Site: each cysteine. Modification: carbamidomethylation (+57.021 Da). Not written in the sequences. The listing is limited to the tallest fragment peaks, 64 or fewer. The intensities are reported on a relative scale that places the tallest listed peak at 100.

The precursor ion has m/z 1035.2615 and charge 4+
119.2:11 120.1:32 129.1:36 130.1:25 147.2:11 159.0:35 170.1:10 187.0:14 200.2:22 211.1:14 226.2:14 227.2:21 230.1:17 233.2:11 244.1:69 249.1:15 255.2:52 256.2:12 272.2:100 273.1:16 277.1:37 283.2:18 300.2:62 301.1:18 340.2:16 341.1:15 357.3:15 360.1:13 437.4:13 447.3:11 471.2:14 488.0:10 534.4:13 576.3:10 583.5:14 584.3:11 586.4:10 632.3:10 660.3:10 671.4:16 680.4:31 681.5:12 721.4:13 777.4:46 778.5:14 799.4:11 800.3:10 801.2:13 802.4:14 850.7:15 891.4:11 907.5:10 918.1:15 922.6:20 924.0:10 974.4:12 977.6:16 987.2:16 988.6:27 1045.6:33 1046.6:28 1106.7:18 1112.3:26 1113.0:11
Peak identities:
* 147.2 = y1
* 244.1 = y2
* 357.3 = y3
* 680.4 = y6
* 777.4 = y7
* 891.4 = y9
* 988.6 = y10
* 1045.6 = y11
* 922.6 = y18++
* 300.2 = b2
* 447.3 = b3
* 576.3 = b4
* 129.1 = y1-H2O
* 227.2 = y2-NH3
* 340.2 = y3-NH3
* 272.2 = a2
* 120.1 = F immonium
* 159.0 = W immonium
* 681.5 = y6 iso1
* 778.5 = y7 iso1
Suggested sequence: WLFETQPLEMIHQQEQQKPEEEEGKGPGGPPPELPK [90%]
PTMs: none | Monoisotopic mass: 4137.0153 Da | Precursor error: +0.4 ppm | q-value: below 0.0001 | Source protein: Xin actin-binding repeat-containing protein 1 (Xirp1, O70373) | Precursor neutral mass: 4137.017 Da

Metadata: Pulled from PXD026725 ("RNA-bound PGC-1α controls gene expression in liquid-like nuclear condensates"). Origin (species): Mus musculus. Cleaved with trypsin. Expect fragment mass errors of up to 0.5 m/z.